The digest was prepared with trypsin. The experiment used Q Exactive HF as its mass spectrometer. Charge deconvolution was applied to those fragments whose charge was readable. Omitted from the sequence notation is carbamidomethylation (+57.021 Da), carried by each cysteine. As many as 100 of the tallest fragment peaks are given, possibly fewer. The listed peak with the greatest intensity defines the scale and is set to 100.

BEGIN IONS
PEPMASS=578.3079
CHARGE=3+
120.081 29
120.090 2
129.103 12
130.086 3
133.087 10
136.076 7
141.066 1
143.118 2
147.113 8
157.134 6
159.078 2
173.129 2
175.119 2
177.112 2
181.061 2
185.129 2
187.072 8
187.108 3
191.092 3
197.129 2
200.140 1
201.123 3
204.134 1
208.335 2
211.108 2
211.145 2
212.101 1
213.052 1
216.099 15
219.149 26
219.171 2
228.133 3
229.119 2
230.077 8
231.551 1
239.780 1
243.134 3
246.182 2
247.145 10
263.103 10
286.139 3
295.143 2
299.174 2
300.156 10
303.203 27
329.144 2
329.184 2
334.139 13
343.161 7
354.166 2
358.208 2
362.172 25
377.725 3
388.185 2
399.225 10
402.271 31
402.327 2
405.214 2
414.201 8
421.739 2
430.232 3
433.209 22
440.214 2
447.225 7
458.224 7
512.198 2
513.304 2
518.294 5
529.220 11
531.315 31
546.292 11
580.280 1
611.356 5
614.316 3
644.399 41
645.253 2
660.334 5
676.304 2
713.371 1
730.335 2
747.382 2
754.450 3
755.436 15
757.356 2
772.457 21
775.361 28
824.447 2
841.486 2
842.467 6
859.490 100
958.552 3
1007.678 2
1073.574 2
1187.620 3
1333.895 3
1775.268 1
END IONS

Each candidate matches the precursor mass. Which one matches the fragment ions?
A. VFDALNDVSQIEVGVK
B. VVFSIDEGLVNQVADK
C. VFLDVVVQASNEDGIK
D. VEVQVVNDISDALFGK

Candidate A.

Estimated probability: 99%
Annotation: 120.081 [F immonium], 129.103 [y1-H2O], 130.086 [y1-NH3], 147.113 [y1], 157.134 [int AL-CO], 159.078 [int DA-CO], 185.129 [int AL], 187.072 [int DA], 187.108 [int VS], 200.140 [int LN-CO], 201.123 [int EV-CO], 211.108 [int EV-H2O], 216.099 [int SQ], 219.149 [a2], 228.133 [int LN], 229.119 [int EV], 230.077 [int ND], 243.134 [int IE], 246.182 [y2], 247.145 [b2], 263.103 [int FD], 286.139 [int EVG], 299.174 [int ALN], 300.156 [int DAL], 303.203 [y3], 329.144 [int NDV], 329.184 [int SQI], 334.139 [int FDA], 343.161 [int LND], 362.172 [b3], 377.725 [y7-H2O++], 399.225 [int IEVG], 402.271 [y4], 405.214 [a4], 414.201 [int DALN], 421.739 [y8-NH3++], 433.209 [b4], 447.225 [int FDAL], 458.224 [int SQIE], 513.304 [y5-H2O], 518.294 [a5], 531.315 [y5], 546.292 [b5], 644.399 [y6], 660.334 [b6], 754.450 [y7-H2O], 755.436 [y7-NH3], 757.356 [b7-H2O], 772.457 [y7], 775.361 [b7], 841.486 [y8-H2O], 842.467 [y8-NH3], 859.490 [y8], 958.552 [y9], 1187.620 [y11]